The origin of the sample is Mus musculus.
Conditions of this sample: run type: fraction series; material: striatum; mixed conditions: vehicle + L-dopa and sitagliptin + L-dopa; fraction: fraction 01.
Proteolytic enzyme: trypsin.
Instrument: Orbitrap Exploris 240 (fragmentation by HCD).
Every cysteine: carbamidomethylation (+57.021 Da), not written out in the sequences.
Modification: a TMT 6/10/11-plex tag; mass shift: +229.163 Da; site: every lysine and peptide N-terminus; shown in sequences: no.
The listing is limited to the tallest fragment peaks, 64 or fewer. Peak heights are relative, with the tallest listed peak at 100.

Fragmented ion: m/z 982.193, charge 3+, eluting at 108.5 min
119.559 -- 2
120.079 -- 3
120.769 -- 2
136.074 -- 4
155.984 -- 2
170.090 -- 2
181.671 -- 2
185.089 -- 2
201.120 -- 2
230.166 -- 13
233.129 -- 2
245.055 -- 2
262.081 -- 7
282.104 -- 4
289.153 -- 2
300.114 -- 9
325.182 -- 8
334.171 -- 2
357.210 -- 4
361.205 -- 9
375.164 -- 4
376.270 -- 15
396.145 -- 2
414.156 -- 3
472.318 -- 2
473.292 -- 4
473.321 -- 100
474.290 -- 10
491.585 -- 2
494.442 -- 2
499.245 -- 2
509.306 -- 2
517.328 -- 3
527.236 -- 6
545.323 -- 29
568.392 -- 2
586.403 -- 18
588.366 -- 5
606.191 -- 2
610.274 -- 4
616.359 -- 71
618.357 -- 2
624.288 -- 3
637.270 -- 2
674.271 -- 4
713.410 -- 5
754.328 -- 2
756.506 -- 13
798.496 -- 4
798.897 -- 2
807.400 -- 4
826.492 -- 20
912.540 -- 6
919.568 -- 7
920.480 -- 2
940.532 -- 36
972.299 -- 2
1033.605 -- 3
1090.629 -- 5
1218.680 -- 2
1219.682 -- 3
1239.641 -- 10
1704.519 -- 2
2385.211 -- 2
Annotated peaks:
  376.270 y1
  473.321 y2
  586.403 y3
  756.506 y5
  919.568 y6
  1033.605 y7
  1090.629 y8
  1218.680 y9
  361.205 b1
  474.290 b2
  545.323 b3
  616.359 b4
  713.410 b5
  826.492 b6
  940.532 b7
  1239.641 b10
  568.392 y3-H2O
  517.328 a3
  588.366 a4
  798.496 a6
  912.540 a7
  185.089 internal PS
  262.081 internal NM(ox)
  282.104 internal PSD-H2O
  300.114 internal PSD
  325.182 internal PIN
  334.171 internal YGL
  375.164 internal INM(ox)
  414.156 internal NPSD
  527.236 internal PSDIN
  624.288 internal PINPSD
  674.271 internal PSDINM(ox)
  136.074 immonium Y
  230.166 cleaved tag
  1219.682 y9+i
Top hit: MLAAPINPSDINM(ox)IQGNYGLLPK, 99%
Chemical formula: C126[13C]8H220N30[15N]2O37S2
Theoretical neutral mass: 2943.5968 Da
Matched intensity: 87%
Bonds covered: 16 of 22
Organism: Mus musculus
Order taken from the database: P8-D10, I11-I14, G19-L20